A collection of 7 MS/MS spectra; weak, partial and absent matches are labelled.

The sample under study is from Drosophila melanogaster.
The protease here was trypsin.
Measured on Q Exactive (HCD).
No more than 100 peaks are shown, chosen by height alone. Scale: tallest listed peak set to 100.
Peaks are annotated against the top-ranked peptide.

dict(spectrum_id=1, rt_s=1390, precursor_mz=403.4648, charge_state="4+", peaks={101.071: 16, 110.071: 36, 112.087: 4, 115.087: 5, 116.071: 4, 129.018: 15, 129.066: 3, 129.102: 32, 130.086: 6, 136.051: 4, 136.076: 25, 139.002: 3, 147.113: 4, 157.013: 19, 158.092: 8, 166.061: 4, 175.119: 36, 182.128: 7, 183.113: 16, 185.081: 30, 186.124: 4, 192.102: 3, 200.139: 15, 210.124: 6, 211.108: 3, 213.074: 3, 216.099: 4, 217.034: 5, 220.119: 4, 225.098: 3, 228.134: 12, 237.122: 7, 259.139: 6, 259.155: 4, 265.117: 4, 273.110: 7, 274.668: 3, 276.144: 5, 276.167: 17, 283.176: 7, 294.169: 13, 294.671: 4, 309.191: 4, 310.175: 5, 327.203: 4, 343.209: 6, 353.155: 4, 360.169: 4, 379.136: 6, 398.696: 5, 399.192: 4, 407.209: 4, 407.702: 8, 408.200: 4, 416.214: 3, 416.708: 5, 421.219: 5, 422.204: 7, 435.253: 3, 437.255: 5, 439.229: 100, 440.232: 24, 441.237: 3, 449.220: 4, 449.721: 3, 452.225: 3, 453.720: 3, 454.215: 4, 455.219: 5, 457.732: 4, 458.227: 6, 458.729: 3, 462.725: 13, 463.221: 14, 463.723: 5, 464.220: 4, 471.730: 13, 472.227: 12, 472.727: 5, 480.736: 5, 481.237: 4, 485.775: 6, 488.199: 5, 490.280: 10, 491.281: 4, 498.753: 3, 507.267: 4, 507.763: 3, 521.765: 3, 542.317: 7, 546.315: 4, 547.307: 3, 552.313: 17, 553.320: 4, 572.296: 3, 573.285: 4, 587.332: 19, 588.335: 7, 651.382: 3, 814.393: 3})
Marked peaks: 175.119 y1; 276.167 y2; 439.229 y3; 220.119 y3 2+; 552.313 y4; 651.382 y5; 228.134 b2; 327.203 b3; 416.708 b7 2+; 480.736 b8 2+; 158.092 y1-NH3; 259.139 y2-NH3; 421.219 y3-H2O; 422.204 y3-NH3; 210.124 b2-H2O; 211.108 b2-NH3; 309.191 b3-H2O; 310.175 b3-NH3; 437.255 b4-H2O; 814.393 b7-H2O; 407.702 b7-H2O 2+; 471.730 b8-H2O 2+; 101.071 a1; 200.139 a2; 216.099 internal SQ; 237.122 internal YT-CO; 265.117 internal YT; 110.071 imm(H); 112.087 imm(R-NH3); 136.076 imm(Y); 408.200 b7-H2O 2+ 13C; 440.232 y3 13C; 441.237 y3 13C2; 472.227 b8-H2O 2+ 13C; 472.727 b8-H2O 2+ 13C2; 481.237 b8 2+ 13C; 553.320 y4 13C
Top candidate: QVVQHH(ox)SQVIYTR (confidence 35%); alternatively QVVQH(ox)HSQVIYTR (confidence 35%)
The peaks do not settle the modification site.

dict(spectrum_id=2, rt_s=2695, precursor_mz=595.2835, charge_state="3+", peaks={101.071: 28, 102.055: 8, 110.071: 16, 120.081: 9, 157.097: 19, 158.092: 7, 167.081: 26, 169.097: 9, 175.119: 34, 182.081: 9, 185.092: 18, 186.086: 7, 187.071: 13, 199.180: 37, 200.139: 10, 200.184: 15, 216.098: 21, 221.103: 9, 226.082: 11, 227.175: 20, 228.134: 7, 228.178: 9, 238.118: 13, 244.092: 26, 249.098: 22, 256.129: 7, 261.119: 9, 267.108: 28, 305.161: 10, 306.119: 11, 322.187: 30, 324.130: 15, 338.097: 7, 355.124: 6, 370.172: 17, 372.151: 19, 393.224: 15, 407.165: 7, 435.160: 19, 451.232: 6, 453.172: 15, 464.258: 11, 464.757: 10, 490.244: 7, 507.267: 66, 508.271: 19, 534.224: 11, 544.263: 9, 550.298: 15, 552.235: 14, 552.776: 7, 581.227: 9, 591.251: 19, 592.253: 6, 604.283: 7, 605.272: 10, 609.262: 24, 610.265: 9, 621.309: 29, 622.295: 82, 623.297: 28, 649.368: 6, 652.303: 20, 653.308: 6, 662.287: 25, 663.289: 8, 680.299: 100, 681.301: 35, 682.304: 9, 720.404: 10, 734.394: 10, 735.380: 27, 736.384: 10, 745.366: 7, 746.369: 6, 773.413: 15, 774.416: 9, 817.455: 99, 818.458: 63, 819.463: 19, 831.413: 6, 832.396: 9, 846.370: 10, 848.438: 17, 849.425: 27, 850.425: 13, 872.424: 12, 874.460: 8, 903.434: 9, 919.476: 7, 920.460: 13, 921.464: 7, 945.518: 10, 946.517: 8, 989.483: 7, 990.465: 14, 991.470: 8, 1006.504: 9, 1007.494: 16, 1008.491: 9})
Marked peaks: 175.119 y1; 322.187 y2; 393.224 y3; 507.267 y4; 622.295 y5; 735.380 y6; 849.425 y7; 920.460 y8; 1007.494 y9; 552.776 y10 2+; 267.108 b2; 324.130 b3; 453.172 b4; 552.235 b5; 609.262 b6; 680.299 b7; 158.092 y1-NH3; 305.161 y2-NH3; 490.244 y4-NH3; 605.272 y5-NH3; 832.396 y7-NH3; 903.434 y8-NH3; 989.483 y9-H2O; 990.465 y9-NH3; 544.263 y10-NH3 2+; 249.098 b2-H2O; 306.119 b3-H2O; 435.160 b4-H2O; 591.251 b6-H2O; 662.287 b7-H2O; 846.370 b9-H2O; 102.055 a1; 652.303 a7; 157.097 internal VG; 167.081 internal PS-H2O; 169.097 internal AP; 185.092 internal PS; 186.086 internal AN; 187.071 internal GE; 200.139 internal NL-CO; 228.134 internal NL; 238.118 internal APS-H2O; 256.129 internal APS; 370.172 internal PSAN; 110.071 imm(H); 120.081 imm(F); 508.271 y4 13C; 592.253 b6-H2O 13C; 610.265 b6 13C; 623.297 y5 13C; 653.308 a7 13C; 663.289 b7-H2O 13C; 681.301 b7 13C; 682.304 b7 13C2; 736.384 y6 13C; 850.425 y7 13C; 921.464 y8 13C; 991.470 y9-NH3 13C; 1008.491 y9 13C
Top candidate: EHGEVGAPSANLN(deam)NAFR (confidence 98%)
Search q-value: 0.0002 | Source protein: FACT complex subunit spt16 (dre4, Q8IRG6) | Species: Drosophila melanogaster

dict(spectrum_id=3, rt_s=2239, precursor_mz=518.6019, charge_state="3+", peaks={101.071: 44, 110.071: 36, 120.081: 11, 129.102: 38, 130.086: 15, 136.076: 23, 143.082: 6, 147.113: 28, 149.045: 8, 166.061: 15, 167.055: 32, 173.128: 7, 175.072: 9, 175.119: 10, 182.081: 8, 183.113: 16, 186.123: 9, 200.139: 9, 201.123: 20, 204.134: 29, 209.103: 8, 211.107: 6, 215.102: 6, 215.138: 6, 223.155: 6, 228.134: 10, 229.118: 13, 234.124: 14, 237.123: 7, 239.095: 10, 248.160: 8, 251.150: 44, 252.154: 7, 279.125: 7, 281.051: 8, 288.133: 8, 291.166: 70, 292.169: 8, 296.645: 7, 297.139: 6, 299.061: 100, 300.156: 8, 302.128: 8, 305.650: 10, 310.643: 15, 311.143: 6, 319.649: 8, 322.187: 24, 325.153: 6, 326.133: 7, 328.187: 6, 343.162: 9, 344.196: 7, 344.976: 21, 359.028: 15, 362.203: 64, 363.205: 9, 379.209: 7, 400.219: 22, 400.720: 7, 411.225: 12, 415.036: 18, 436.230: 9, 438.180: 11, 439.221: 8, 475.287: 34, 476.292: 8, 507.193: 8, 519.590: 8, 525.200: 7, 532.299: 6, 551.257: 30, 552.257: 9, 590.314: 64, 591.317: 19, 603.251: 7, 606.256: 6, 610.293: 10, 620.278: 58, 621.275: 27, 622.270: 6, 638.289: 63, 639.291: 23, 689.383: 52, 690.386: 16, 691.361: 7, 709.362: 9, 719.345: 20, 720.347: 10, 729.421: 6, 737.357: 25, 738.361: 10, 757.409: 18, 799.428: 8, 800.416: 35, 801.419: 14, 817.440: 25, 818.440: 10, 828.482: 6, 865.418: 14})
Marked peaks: 147.113 y1; 204.134 y2; 291.166 y3; 362.203 y4; 475.287 y5; 590.314 y6; 689.383 y7; 817.440 y8; 251.150 b2; 322.187 b3; 436.230 b4; 551.257 b5; 638.289 b6; 319.649 b6 2+; 737.357 b7; 865.418 b8; 129.102 y1-H2O; 130.086 y1-NH3; 186.123 y2-H2O; 344.196 y4-H2O; 799.428 y8-H2O; 800.416 y8-NH3; 400.219 y8-H2O 2+; 620.278 b6-H2O; 310.643 b6-H2O 2+; 719.345 b7-H2O; 223.155 a2; 610.293 a6; 709.362 a7; 200.139 internal VQ-CO; 201.123 internal DI-CO; 209.103 internal HA; 215.102 internal VD; 228.134 internal VQ; 229.118 internal DI; 300.156 internal DIA; 328.187 internal VDI; 343.162 internal QVD; 101.071 imm(Q); 110.071 imm(H); 252.154 b2 13C; 292.169 y3 13C; 311.143 b6-H2O 2+ 13C; 363.205 y4 13C; 400.720 y8-H2O 2+ 13C; 476.292 y5 13C; 552.257 b5 13C; 591.317 y6 13C; 639.291 b6 13C; 690.386 y7 13C; 720.347 b7-H2O 13C; 738.361 b7 13C; 801.419 y8-NH3 13C; 818.440 y8 13C
Top candidate: IHANDSVQVDIASGK (confidence 99%)
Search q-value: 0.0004 | Source protein: Small ribosomal subunit protein eS4 (RpS4, P41042) | Species: Drosophila melanogaster

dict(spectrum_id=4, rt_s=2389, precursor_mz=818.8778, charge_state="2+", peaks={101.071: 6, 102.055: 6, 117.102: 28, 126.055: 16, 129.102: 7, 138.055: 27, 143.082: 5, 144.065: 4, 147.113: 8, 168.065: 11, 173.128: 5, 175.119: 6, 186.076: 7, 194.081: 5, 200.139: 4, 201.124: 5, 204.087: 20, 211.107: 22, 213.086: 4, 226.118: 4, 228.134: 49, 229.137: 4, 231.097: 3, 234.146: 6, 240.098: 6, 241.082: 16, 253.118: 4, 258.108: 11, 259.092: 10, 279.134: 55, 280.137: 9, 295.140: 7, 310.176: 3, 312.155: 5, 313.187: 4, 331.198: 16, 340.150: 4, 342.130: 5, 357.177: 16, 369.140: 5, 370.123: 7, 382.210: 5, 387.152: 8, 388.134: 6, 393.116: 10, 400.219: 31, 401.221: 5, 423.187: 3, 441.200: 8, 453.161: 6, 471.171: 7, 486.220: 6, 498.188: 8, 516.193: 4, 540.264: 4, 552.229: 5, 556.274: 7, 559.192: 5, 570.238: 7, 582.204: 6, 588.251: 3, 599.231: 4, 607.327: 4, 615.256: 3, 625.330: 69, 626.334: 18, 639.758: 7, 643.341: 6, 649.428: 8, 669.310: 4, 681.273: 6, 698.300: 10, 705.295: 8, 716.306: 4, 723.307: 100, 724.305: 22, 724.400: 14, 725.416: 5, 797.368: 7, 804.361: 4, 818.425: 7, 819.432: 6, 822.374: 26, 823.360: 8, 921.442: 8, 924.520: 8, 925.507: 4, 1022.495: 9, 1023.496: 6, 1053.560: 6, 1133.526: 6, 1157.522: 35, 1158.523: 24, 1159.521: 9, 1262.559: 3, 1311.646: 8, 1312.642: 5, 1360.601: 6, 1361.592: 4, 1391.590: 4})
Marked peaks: 147.113 y1; 234.146 y2; 331.198 y3; 723.307 y6; 822.374 y7; 921.442 y8; 1022.495 y9; 228.134 b2; 357.177 b3; 486.220 b4; 615.256 b5; 716.306 b6; 129.102 y1-H2O; 313.187 y3-H2O; 400.219 y4-H3PO4; 625.330 y6-H3PO4; 705.295 y6-H2O; 724.400 y7-H3PO4; 804.361 y7-H2O; 924.520 y9-H3PO4; 1053.560 y10-H3PO4; 1133.526 y10-H2O; 1262.559 y11-H2O; 1311.646 y12-H3PO4; 211.107 b2-NH3; 340.150 b3-NH3; 698.300 b6-H2O; 797.368 b7-H2O; 200.139 a2; 173.128 internal TV-CO; 201.124 internal TV; 213.086 internal ET-H2O; 226.118 internal PQ; 231.097 internal ET; 240.098 internal QE-H2O; 241.082 internal EE-H2O; 258.108 internal QE; 259.092 internal EE; 369.140 internal QEE-H2O; 370.123 internal EEE-H2O; 387.152 internal QEE; 388.134 internal EEE; 393.116 internal PQS(ph); 516.193 internal QEEE; 101.071 imm(Q); 102.055 imm(E); 229.137 b2 13C; 401.221 y4-H3PO4 13C; 626.334 y6-H3PO4 13C; 724.305 y6 13C; 1023.496 y9 13C; 1312.642 y12-H3PO4 13C
Top candidate: VQEEETVVPQS(ph)PSK (confidence 99%)
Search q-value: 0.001 | Source protein: DNA-binding protein modulo (mod, P13469) | Species: Drosophila melanogaster

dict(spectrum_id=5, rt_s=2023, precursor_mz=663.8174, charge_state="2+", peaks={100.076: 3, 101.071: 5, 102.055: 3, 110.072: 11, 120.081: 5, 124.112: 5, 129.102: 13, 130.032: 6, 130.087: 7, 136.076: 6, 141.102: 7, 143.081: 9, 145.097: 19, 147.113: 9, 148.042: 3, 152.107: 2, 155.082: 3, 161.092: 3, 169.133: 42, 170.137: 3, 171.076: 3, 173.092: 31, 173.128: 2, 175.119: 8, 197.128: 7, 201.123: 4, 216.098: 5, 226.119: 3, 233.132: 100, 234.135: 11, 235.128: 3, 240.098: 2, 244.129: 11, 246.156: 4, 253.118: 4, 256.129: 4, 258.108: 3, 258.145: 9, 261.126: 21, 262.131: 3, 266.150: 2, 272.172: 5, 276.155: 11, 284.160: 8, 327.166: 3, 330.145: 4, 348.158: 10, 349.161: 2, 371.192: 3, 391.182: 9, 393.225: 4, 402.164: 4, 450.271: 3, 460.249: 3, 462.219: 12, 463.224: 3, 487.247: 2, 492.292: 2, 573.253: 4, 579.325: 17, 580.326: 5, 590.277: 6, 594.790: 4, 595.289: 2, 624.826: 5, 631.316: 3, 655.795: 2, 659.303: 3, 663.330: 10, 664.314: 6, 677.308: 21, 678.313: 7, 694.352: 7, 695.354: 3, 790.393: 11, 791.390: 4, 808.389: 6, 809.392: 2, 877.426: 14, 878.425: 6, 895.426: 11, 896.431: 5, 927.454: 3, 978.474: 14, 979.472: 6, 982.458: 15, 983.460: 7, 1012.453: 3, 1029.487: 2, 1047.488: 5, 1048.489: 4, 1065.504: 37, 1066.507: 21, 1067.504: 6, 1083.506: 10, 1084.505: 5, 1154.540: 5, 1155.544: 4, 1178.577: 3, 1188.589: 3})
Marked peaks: 175.119 y1; 246.156 y2; 393.225 y3; 492.292 y4; 579.325 y5; 694.352 y6; 808.389 y7; 895.426 y8; 982.458 y9; 1083.506 y10; 1154.540 y11; 173.092 b2; 244.129 b3; 1065.504 y10-H2O; 155.082 b2-H2O; 226.119 b3-H2O; 327.166 b4-H2O; 145.097 a2; 120.081 imm(F); 580.326 y5 13C; 695.354 y6 13C; 809.392 y7 13C; 896.431 y8 13C; 983.460 y9 13C; 1066.507 y10-H2O 13C; 1067.504 y10-H2O 13C2; 1084.505 y10 13C; 1155.544 y11 13C
Top candidate: TAATSSNN(deam)SVFAR (confidence 95%)
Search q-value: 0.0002 | Source protein: LD36945p (Dmel\CG16812, Q9VK18) | Species: Drosophila melanogaster
Probably co-isolated: M(ox)ISTSLSQADEK [z=2] - 147.113 y1; 261.126 b2; 276.155 y2; 348.158 b3; 391.182 y3; 462.219 y4; 590.277 y5; 677.308 y6; 790.393 y7; 877.426 y8; 978.474 y9

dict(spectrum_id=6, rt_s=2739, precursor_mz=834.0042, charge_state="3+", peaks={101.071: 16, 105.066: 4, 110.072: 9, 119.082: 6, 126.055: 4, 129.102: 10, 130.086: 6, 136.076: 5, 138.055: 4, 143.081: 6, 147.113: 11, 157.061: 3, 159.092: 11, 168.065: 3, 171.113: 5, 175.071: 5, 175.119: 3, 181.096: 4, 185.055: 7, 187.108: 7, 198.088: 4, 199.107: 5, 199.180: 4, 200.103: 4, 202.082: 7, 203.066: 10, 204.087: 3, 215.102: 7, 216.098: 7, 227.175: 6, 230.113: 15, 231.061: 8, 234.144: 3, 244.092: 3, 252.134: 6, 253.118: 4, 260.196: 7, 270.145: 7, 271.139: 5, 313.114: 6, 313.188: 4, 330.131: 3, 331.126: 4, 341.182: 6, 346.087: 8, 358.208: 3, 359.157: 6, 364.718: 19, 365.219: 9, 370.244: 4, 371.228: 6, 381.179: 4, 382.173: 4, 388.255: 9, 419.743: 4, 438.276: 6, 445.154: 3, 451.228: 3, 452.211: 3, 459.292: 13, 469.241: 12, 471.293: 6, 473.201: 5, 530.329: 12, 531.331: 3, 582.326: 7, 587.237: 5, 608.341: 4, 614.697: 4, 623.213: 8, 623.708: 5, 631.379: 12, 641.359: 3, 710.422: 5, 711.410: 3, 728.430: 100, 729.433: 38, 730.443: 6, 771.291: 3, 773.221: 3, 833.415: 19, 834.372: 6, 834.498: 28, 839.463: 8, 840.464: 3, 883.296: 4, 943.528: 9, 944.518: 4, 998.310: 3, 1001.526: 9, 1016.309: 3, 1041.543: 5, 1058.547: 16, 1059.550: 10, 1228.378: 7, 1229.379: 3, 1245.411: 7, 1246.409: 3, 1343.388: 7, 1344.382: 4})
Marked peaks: 147.113 y1; 260.196 y2; 388.255 y3; 459.292 y4; 530.329 y5; 631.379 y6; 728.430 y7; 364.718 y7 2+; 943.528 y9; 1058.547 y10; 230.113 b2; 359.157 b3; 473.201 b4; 587.237 b5; 998.310 b8; 1343.388 b11; 129.102 y1-H2O; 130.086 y1-NH3; 370.244 y3-H2O; 371.228 y3-NH3; 710.422 y7-H2O; 711.410 y7-NH3; 839.463 y8-NH3; 419.743 y8-H2O 2+; 771.291 b7-H3PO4; 1245.411 b11-H3PO4; 143.081 internal AA; 171.113 internal PT-CO; 175.071 internal DS-CO; 181.096 internal PT-H2O; 185.055 internal DS-H2O; 187.108 internal DV-CO; 198.088 internal SQ-H2O; 199.107 internal PT; 200.103 internal AQ; 203.066 internal DS; 215.102 internal DV; 216.098 internal SQ; 231.061 internal DD; 244.092 internal EN; 252.134 internal PTA-H2O; 270.145 internal PTA; 271.139 internal AAQ; 313.114 internal DSQ-H2O; 313.188 internal AQL; 330.131 internal DDV; 331.126 internal DSQ; 341.182 internal PTAA; 346.087 internal DDD; 445.154 internal DDDV; 469.241 internal PTAAQ; 582.326 internal PTAAQL; 101.071 imm(Q); 365.219 y7 2+ 13C; 531.331 y5 13C; 729.433 y7 13C; 730.443 y7 13C2; 840.464 y8-NH3 13C; 1059.550 y10 13C; 1246.409 b11-H3PO4 13C; 1344.382 b11 13C
Top candidate: TQENNS(ph)DEDDDVDSQPTAAQLK (confidence 95%)
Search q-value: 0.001 | Source protein: IP09724p (Dmel\CG15877, Q9W019) | Species: Drosophila melanogaster

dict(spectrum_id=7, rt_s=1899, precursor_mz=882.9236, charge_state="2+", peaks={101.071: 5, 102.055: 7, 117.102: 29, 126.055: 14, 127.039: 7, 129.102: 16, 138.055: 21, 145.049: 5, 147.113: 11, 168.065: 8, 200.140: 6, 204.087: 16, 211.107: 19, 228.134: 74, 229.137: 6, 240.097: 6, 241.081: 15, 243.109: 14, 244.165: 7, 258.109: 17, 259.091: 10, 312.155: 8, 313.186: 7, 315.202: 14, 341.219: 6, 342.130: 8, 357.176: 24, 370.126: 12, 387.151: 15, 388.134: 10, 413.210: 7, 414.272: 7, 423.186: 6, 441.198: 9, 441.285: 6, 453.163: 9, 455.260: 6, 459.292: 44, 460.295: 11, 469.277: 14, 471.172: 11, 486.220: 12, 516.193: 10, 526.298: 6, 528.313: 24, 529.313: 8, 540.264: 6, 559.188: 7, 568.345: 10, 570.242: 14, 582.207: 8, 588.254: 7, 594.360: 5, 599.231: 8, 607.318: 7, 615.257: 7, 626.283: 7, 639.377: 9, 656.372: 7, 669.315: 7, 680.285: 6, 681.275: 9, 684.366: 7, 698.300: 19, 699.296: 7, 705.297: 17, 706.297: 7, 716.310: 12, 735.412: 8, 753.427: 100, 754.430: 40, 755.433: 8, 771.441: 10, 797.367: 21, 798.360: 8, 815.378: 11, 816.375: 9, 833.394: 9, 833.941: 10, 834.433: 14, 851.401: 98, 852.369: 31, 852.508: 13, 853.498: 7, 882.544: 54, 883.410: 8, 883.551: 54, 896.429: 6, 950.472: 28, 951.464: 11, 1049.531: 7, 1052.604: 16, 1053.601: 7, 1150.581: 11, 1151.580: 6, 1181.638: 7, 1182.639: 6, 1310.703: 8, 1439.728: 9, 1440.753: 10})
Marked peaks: 147.113 y1; 459.292 y4; 851.401 y7; 950.472 y8; 1049.531 y9; 1150.581 y10; 833.394 y14 2+; 228.134 b2; 357.176 b3; 486.220 b4; 615.257 b5; 716.310 b6; 815.378 b7; 129.102 y1-H2O; 441.285 y4-H2O; 528.313 y5-H3PO4; 656.372 y6-H3PO4; 753.427 y7-H3PO4; 1052.604 y10-H3PO4; 1310.703 y12-H3PO4; 1439.728 y13-H3PO4; 211.107 b2-NH3; 698.300 b6-H2O; 797.367 b7-H2O; 798.360 b7-NH3; 896.429 b8-H2O; 200.140 a2; 833.941 precursor-H3PO4 2+; 240.097 internal QE-H2O; 241.081 internal EE-H2O; 258.109 internal QE; 259.091 internal EE; 313.186 internal PSK; 370.126 internal EEE-H2O; 387.151 internal QEE; 388.134 internal EEE; 516.193 internal QEEE; 705.297 internal PQS(ph)PSK; 101.071 imm(Q); 102.055 imm(E); 229.137 b2 13C; 460.295 y4 13C; 529.313 y5-H3PO4 13C; 706.297 internal PQS(ph)PSK 13C; 754.430 y7-H3PO4 13C; 755.433 y7-H3PO4 13C2; 816.375 b7 13C; 1053.601 y10-H3PO4 13C; 1151.580 y10 13C
Top candidate: VQEEETVVPQS(ph)PSKK (confidence 99%)
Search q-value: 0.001 | Source protein: DNA-binding protein modulo (mod, P13469) | Species: Drosophila melanogaster